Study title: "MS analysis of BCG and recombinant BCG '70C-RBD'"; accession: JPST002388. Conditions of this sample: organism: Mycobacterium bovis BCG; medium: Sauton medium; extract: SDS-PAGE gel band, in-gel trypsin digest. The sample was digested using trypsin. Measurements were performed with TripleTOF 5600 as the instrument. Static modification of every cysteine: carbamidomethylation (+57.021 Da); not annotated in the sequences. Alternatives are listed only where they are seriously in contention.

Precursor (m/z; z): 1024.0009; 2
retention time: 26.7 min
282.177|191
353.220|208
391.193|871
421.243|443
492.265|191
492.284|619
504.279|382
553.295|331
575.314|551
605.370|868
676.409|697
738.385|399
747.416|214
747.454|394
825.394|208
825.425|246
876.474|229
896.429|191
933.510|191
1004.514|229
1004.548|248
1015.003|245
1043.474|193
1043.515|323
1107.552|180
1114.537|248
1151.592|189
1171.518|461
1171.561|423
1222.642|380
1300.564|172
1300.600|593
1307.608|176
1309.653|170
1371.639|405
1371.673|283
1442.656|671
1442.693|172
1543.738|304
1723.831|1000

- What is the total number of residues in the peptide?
  Length: 20 residues.

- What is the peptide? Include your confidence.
  1. [Gln->pyro-Glu]-QVLPALAAEGAM[Oxidation]ASYALSER	90%

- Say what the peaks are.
  internal PALA 353.220; y3+ 391.193; b4+ 421.243; b5+ 492.284; y4+ 504.279; y5+ 575.314; b6+ 605.370; b7+ 676.409; y6+ 738.385; b8+ 747.454; y7+ 825.425; b9+ 876.474; y8+ 896.429; b10+ 933.510; b11+ 1004.548; precursor-H2O++ 1015.003; y9+ 1043.474; y11-CH4SO+ 1107.552; y10+ 1114.537; b12+ 1151.592; y11+ 1171.561; b13+ 1222.642; y12+ 1300.600; b14+ 1309.653; y13+ 1371.639; y14+ 1442.656; b16+ 1543.738; y17+ 1723.831

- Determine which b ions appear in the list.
  b4, b5, b6, b7, b8, b9, b10, b11, b12, b13, b14 and b16.

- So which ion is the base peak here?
  The annotation at m/z 1723.831 is y17+, which stands for the last 17 residues (PALAAEGAMASYALSER), charge 1+.